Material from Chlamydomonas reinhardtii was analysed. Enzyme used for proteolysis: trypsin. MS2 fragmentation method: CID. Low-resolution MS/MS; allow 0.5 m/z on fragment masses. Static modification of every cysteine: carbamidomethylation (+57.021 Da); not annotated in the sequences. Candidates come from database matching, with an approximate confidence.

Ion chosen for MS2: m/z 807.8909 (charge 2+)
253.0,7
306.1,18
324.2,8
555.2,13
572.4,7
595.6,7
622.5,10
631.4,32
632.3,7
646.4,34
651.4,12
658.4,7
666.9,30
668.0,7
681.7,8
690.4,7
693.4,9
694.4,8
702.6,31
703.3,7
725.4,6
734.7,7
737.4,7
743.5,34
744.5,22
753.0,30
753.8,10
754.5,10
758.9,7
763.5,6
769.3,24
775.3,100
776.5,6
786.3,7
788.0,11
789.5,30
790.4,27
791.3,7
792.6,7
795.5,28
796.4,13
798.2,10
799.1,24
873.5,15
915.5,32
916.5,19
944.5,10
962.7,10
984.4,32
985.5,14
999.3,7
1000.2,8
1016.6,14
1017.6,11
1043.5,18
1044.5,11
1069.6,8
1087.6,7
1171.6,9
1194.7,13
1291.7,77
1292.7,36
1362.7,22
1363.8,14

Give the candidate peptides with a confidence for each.
#1 HDAPPLPAEDQPEAK, 0.99

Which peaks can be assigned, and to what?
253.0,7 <b2>
306.1,18 <b3-H2O>
324.2,8 <b3>
555.2,13 <y5-NH3>
572.4,7 <y5>
595.6,7 <none>
622.5,10 <none>
631.4,32 <b6>
632.3,7 <b6 isotope>
646.4,34 <y12^2+>
651.4,12 <none>
658.4,7 <none>
666.9,30 <none>
668.0,7 <none>
681.7,8 <none>
690.4,7 <none>
693.4,9 <none>
694.4,8 <none>
702.6,31 <none>
703.3,7 <none>
725.4,6 <none>
734.7,7 <none>
737.4,7 <none>
743.5,34 <none>
744.5,22 <none>
753.0,30 <none>
753.8,10 <none>
754.5,10 <none>
758.9,7 <none>
763.5,6 <none>
769.3,24 <none>
775.3,100 <none>
776.5,6 <none>
786.3,7 <none>
788.0,11 <none>
789.5,30 <none>
790.4,27 <none>
791.3,7 <none>
792.6,7 <none>
795.5,28 <none>
796.4,13 <none>
798.2,10 <none>
799.1,24 <prec-H2O^2+>
873.5,15 <none>
915.5,32 <none>
916.5,19 <none>
944.5,10 <none>
962.7,10 <none>
984.4,32 <y9>
985.5,14 <y9 isotope>
999.3,7 <none>
1000.2,8 <none>
1016.6,14 <none>
1017.6,11 <none>
1043.5,18 <b10>
1044.5,11 <b10 isotope>
1069.6,8 <none>
1087.6,7 <none>
1171.6,9 <b11>
1194.7,13 <y11>
1291.7,77 <y12>
1292.7,36 <y12 isotope>
1362.7,22 <y13>
1363.8,14 <y13 isotope>